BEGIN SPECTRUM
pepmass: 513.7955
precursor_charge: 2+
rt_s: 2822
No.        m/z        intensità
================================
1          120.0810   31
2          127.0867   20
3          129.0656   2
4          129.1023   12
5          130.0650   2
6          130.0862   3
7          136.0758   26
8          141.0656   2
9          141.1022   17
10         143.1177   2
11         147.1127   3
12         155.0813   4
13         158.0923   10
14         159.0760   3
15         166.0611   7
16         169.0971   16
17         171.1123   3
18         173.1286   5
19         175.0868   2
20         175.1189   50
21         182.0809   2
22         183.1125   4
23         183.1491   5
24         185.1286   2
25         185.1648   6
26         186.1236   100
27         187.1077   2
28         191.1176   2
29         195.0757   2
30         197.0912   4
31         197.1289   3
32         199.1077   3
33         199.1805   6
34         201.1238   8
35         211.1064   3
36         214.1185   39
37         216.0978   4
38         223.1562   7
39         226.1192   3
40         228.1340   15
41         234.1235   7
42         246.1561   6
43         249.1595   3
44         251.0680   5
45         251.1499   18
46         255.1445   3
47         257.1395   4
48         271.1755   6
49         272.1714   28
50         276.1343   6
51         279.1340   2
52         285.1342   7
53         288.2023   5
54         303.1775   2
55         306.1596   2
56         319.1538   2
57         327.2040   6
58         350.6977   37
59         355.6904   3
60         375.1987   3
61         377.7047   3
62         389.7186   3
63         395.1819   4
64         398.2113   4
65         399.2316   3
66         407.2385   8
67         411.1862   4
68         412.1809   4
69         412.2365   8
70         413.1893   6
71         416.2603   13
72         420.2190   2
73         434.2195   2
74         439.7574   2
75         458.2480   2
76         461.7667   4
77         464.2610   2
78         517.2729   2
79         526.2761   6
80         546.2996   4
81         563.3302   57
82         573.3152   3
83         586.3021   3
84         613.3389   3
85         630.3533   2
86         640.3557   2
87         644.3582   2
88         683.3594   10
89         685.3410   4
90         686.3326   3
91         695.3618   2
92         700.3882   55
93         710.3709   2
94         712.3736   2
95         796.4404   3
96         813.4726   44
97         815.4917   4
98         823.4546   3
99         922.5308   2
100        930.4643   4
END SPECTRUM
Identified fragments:
y1 +R: 175.12
y2 +I: 288.20
y3 +Q: 416.26
y4 +F: 563.33
y5 +H: 700.39
y5++: 350.70
y6 +L: 813.47
y6++: 407.24
b2 +NV: 214.12
b3 +L: 327.20
b4 +H: 464.26
y1-NH3: 158.09
y2-NH3: 271.18
y3-NH3: 399.23
y4-NH3: 546.30
y5-NH3: 683.36
y6-NH3: 796.44
b2-NH3: 197.09
a2: 186.12
int LH-CO: 223.16
int LH: 251.15
int HF-CO: 257.14
int FQ: 276.13
int HF: 285.13
int LHFQ: 526.28
F immonium: 120.08
Matches:
1. NVLHFQIR - near certain, 99%
Formula: C47H75N15O11
Calculated monoisotopic mass: 1025.5770 Da
Precursor error: -0.6 ppm
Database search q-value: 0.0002
Taxon: Salpingoeca rosetta
Order taken from the database: N1-V2

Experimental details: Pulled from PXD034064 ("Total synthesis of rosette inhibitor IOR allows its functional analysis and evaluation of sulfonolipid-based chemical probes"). Proteins were subjected to digestion with trypsin.